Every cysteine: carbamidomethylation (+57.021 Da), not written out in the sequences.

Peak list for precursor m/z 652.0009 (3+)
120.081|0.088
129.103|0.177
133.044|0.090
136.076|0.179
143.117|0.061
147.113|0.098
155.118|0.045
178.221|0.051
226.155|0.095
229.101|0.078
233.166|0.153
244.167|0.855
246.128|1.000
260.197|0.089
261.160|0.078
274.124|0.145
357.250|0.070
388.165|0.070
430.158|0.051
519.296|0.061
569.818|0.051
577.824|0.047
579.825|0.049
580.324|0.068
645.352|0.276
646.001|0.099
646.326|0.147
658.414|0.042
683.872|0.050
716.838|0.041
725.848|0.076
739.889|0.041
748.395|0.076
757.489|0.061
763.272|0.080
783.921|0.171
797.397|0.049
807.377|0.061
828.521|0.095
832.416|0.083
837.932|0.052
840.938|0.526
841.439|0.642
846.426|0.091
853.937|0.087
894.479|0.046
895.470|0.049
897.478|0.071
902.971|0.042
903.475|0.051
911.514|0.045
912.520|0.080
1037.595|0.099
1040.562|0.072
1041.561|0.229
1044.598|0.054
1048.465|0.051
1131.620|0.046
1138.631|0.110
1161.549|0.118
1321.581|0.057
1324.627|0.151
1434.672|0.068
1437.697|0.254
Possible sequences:
#1 CINAEDITHN(-nh3)GIIYIPK, probability 0.70
#2 something else, probability 0.30
Peaks accounted for: y1 at 147.113, y2 at 244.167, y3 at 357.250, y9 at 1037.595, y9^2 at 519.296, y10 at 1138.631, y10^2 at 569.818, y12^2 at 683.872, y13^2 at 748.395, y14^2 at 783.921, y15^2 at 840.938, y16^2 at 897.478, b2 at 274.124, b3 at 388.165, b12 at 1321.581, b13 at 1434.672, y1-H2O at 129.103, y2-H2O at 226.155, y13-NH3^2 at 739.889, y15-NH3^2 at 832.416, a1 at 133.044, a2 at 246.128, precursor-H2O^3 at 646.001, precursor-NH3^3 at 646.326, int. NAED at 430.158, imm Y at 136.076, y15^2+i at 841.439

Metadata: The proteins were cleaved with trypsin. Instrument used: Orbitrap Fusion Lumos. Fragmentation used: HCD.